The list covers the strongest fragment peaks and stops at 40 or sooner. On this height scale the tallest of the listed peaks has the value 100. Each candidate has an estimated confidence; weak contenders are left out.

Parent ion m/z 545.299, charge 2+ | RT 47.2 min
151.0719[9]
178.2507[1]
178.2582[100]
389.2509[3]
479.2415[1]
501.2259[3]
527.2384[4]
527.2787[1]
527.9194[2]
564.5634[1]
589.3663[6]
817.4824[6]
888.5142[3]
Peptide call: NSADISITLR
Confidence: highly likely
Next best: none found
Backbone bonds with an ion: 4 of 9
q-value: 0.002
Source protein: Structural maintenance of chromosomes protein 6 (SMC6, Q96SB8)
Position in protein: 115-124
Species: Homo sapiens
Neutral mass: 1088.583 Da
Stretches of unproven order: N1-S2, D4-I5, S6-I7, T8-R10
Fragment ions: [(389.2509, "y3"), (589.3663, "y5"), (817.4824, "y7"), (888.5142, "y8"), (501.2259, "b5")]

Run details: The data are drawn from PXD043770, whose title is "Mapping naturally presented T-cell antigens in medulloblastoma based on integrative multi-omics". Sample species: Homo sapiens. Sample conditions: material: brain tumor tissue; clinical group: medulloblastoma; extract: HLA class I immunoprecipitation (W6/32). Protease treatment was omitted before the peptides were measured. Fragment spectra were generated by CID and measured on Orbitrap Fusion Lumos.